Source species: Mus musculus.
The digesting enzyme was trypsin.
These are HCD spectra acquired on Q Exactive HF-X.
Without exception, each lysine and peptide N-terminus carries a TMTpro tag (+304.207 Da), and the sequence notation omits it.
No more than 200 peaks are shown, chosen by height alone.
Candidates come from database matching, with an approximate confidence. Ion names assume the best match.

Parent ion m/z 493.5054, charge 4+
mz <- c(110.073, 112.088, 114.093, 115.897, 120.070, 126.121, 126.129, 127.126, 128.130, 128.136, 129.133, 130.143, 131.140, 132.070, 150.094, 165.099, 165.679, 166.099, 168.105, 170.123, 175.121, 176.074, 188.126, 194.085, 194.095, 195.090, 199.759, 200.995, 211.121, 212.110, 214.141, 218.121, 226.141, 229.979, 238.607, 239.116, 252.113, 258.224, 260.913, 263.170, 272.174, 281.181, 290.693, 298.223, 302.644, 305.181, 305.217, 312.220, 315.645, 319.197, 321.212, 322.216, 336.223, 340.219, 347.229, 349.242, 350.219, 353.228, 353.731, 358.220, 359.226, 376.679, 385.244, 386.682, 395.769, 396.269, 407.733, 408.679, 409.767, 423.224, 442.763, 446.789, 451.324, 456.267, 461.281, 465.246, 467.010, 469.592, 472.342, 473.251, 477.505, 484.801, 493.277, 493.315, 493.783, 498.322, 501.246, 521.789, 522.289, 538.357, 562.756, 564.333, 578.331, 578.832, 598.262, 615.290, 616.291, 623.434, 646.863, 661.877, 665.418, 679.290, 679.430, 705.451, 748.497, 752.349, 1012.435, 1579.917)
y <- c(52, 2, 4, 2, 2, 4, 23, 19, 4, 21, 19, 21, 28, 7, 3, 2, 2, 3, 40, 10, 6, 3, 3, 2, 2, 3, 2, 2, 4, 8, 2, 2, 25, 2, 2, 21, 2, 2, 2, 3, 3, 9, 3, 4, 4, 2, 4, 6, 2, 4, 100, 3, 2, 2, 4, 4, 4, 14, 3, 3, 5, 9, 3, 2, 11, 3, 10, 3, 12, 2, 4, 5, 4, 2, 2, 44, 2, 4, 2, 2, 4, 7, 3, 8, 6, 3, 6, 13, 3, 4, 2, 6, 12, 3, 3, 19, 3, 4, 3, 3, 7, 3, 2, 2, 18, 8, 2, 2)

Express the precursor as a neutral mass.
It comes to 1969.992 Da, via (m/z − 1.00728) × 4.

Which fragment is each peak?
175.121 (y1 +R), 679.290 (y5), 408.679 (y6 2+ +H), 350.219 (b3 2+ +RTH), 407.733 (b4 2+ +N(+0.98)), 465.246 (b5 2+ +D), 521.789 (b6 2+ +I), 578.331 (b7 2+ +I), 646.863 (b8 2+ +H), 469.592 (b9 3+ +N), 501.246 (y4-CH4SO), 615.290 (y5-CH4SO), 752.349 (y6-CH4SO), 376.679 (y6-CH4SO 2+), 477.505 (parent-CH4SO 4+), 110.073 (immonium H), 112.088 (immonium R-NH3), 305.217 (cleaved tag), 126.121 (tag reporter), 126.129 (tag reporter), 127.126 (tag reporter), 128.130 (tag reporter), 128.136 (tag reporter), 129.133 (tag reporter), 130.143 (tag reporter), 131.140 (tag reporter), 522.289 (b6 2+ isotope), 578.832 (b7 2+ isotope), 616.291 (y5-CH4SO isotope)

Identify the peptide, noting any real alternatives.
RTHN(+0.98)DIIHNENM(+15.99)R
Reliability: high
Also possible: none